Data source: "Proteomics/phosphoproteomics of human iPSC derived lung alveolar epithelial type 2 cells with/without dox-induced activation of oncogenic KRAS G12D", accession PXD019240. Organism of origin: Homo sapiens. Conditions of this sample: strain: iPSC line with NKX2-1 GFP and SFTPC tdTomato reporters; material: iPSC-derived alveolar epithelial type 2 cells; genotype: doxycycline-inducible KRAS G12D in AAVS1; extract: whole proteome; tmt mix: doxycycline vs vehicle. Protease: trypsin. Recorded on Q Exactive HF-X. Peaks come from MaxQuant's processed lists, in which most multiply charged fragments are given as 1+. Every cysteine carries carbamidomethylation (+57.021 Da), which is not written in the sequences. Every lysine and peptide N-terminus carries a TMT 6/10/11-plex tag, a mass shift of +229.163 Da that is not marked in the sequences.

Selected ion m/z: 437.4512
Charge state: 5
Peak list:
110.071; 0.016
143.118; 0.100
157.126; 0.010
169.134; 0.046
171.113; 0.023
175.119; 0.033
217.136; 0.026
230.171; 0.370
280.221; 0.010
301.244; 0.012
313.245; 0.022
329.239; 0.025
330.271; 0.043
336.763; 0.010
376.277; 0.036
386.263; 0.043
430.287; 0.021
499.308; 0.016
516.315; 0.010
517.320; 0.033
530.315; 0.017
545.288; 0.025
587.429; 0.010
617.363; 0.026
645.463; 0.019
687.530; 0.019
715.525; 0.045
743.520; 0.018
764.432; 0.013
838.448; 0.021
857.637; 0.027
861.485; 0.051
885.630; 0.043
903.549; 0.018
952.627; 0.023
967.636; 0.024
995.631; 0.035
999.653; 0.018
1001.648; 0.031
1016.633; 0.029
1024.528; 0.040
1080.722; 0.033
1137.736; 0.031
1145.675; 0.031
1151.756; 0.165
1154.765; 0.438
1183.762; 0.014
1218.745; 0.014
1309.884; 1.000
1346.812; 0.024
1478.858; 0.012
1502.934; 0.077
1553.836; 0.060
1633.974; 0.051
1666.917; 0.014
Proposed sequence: VTSLGKDWHRPCLR (probable)
PTMs: only the fixed ones | Formula: C91[13C]8H161N27[15N]2O24S | Explained intensity: 20% | Organism: Homo sapiens | Observed mass: 2182.220 Da
Assignments:
* 230.17 = tag ion
* 1553.84 = y10
* 1024.53 = y7
* 517.32 = b3
* 175.12 = y1
* 545.29 = y4
* 329.24 = b1
* 430.29 = b2
* 838.45 = y6
* 110.07 = Imm-H
* 499.31 = b3-H2O
* 1666.92 = y11
* 301.24 = a1